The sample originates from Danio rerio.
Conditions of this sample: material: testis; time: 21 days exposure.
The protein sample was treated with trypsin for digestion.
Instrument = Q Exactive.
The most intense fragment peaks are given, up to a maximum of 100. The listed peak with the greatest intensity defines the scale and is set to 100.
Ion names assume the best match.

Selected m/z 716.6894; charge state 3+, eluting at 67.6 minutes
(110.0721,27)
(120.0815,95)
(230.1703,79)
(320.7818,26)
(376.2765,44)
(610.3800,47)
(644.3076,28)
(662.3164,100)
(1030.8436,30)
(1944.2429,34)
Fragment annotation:
imm(F)	120.0815
whole tag	230.1703
y1	376.2765
y3	610.3800
b4-H2O	644.3076
b4	662.3164
Candidate: [+229.1629]-GC[+57.0215]QSMFQQINDSFK[+229.1629]
Confidence: about even, 60%
Other possibilities: anything else [about even, 40%]
Observed mass: 2147.046 Da